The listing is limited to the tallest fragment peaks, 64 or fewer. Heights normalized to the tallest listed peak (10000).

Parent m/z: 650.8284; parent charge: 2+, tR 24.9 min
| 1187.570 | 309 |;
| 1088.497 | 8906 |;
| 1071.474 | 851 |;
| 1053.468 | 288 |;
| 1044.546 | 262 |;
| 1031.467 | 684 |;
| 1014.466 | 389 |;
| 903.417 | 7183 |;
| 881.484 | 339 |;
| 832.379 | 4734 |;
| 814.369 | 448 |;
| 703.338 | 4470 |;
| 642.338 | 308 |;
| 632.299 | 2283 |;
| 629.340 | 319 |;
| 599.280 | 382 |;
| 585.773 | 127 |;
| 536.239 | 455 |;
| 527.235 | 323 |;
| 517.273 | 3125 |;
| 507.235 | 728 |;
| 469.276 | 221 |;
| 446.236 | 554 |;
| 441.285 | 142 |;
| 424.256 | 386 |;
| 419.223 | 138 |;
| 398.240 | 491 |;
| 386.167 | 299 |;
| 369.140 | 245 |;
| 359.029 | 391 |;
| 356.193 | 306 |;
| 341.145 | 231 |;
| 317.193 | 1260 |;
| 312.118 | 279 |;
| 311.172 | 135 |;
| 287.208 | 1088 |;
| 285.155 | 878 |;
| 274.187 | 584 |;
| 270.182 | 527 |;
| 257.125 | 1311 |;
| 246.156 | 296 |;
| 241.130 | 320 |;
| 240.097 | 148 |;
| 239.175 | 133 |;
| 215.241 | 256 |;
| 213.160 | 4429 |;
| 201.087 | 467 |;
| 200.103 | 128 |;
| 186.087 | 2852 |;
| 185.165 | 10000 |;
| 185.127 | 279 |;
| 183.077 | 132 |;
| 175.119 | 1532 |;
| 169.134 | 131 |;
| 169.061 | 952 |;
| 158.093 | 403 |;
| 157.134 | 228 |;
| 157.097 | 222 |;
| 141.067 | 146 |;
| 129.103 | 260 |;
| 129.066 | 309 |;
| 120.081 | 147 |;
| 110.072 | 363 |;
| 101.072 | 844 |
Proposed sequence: LVGQAEADAEAAR
ID confidence: very high, 99%
Other possibilities: -
Intensity explained: 87%
Bonds covered: 12 of 12
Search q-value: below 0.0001
Species: Frankia alni
Neutral mass: 1299.642 Da
Residues the ladder does not order: none
What each peak is: 175.12 y1, 246.16 y2, 317.19 y3, 446.24 y4, 517.27 y5, 632.30 y6, 703.34 y7, 832.38 y8, 903.42 y9, 1031.47 y10, 1088.50 y11, 1187.57 y12, 213.16 b2, 270.18 b3, 398.24 b4, 469.28 b5, 158.09 y1-NH3, 814.37 y8-H2O, 507.24 y10-H2O++, 1071.47 y11-NH3, 536.24 y11-NH3++, 585.77 y12-NH3++, 185.17 a2, 441.29 a5, 129.10 VG-CO internal, 157.10 VG internal, 183.08 AE-H2O internal, 186.09 GQ internal, 200.10 QA internal, 201.09 AE internal, 257.13 GQA internal, 285.16 VGQ internal, 356.19 VGQA internal, 386.17 GQAE internal, 101.07 immonium Q

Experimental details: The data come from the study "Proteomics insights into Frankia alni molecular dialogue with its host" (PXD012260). The specimen is from Frankia alni ACN14a. Enzyme used for proteolysis: trypsin. The mass spectrometer was Q Exactive.